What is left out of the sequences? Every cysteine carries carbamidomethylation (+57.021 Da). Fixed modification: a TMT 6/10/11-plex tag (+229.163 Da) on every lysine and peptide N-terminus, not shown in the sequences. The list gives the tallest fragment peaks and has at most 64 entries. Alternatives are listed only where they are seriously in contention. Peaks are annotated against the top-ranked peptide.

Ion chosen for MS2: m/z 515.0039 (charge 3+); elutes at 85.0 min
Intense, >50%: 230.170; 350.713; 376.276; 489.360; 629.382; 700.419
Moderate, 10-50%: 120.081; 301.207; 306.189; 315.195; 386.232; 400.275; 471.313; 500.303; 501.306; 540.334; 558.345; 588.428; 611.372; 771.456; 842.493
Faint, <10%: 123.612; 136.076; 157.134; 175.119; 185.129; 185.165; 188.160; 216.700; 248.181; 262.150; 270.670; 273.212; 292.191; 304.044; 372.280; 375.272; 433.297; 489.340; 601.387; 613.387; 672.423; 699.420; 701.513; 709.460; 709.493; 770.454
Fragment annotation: 376.276 (y1 +K) | 489.360 (y2 +L) | 588.428 (y3 +V) | 701.513 (y4 +L) | 301.207 (b1 +A) | 400.275 (b2 +V) | 471.313 (b3 +A) | 558.345 (b4 +S) | 629.382 (b5 +A) | 700.419 (b6 +A) | 771.456 (b7 +A) | 842.493 (b8 +A) | 613.387 (y11-NH3++) | 540.334 (b4-H2O) | 611.372 (b5-H2O) | 273.212 (a1) | 372.280 (a2) | 601.387 (a5) | 672.423 (a6) | 157.134 (int. AL-CO) | 185.129 (int. AL) | 230.170 (tag ion)
Interpretation: AVASAAAALVLK (prob. 99%)
Error: -0.8 ppm
Matched intensity: 76%
Bond coverage: 11 of 11
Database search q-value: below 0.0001
Source protein: Talin-1 (Tln1, P26039)
Position in protein: 674-685
Taxon: Mus musculus
Observed mass: 1541.990 Da

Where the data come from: Sample origin: Mus musculus. Recorded for this sample: material: liver. The proteins were cleaved with trypsin. Instrument = Q Exactive HF.